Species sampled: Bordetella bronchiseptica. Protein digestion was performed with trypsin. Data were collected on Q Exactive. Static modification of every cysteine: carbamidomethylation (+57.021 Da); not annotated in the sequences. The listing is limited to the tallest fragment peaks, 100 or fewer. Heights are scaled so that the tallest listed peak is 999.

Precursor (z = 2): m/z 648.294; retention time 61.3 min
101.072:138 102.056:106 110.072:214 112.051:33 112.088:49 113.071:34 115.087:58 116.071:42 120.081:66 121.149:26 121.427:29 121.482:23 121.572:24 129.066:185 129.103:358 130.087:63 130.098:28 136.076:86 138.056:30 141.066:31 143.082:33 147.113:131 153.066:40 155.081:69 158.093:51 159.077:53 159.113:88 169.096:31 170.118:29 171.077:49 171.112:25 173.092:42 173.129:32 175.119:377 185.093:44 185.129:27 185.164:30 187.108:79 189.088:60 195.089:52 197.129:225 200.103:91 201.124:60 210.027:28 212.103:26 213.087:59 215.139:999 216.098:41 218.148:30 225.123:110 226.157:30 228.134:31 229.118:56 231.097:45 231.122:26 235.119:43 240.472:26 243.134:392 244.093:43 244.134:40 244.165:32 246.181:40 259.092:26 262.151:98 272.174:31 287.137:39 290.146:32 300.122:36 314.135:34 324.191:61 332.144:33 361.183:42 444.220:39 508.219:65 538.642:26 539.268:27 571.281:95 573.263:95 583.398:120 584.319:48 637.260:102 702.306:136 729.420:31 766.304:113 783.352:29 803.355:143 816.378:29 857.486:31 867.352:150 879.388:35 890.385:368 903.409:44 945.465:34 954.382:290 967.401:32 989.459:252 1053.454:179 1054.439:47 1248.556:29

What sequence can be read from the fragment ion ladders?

Converting the precursor at m/z 648.294 (2+) to neutral mass gives 1294.573 Da.

y ions, from the C-terminus, starting at water plus a proton (19.018):
y1 175.119: +156.101 = R
y2 290.146: +115.027 = D
y3 361.183: +71.037 = A
y4 508.219: +147.036 = M(+15.99)
y5 637.260: +129.041 = E
y6 766.304: +129.044 = E
y7 867.352: +101.048 = T
y8 954.382: +87.030 = S
y9 1053.454: +99.072 = V
Gap between the last y ion and the whole peptide (MH+): 242.13 = maybe E + L/I, or K + N; order not shown

Reading, N- to C-terminus: {242.13}VSTEEM[Oxidation]ADR (unresolved stretches are given as masses).

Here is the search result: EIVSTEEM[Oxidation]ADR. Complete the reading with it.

The gap of 242.13 is EI, calculated 242.127.
Peptide mass: 1294.571 Da (calculated).

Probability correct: 0.99
Fragment annotation: 175.119 = y1; 290.146 = y2; 361.183 = y3; 508.219 = y4; 637.260 = y5; 766.304 = y6; 867.352 = y7; 954.382 = y8; 1053.454 = y9; 243.134 = b2; 158.093 = y1-NH3; 444.220 = y4-CH4SO; 573.263 = y5-CH4SO; 702.306 = y6-CH4SO; 803.355 = y7-CH4SO; 890.385 = y8-CH4SO; 989.459 = y9-CH4SO; 225.123 = b2-H2O; 324.191 = b3-H2O; 102.056 = a1; 215.139 = a2; 112.088 = immonium R-NH3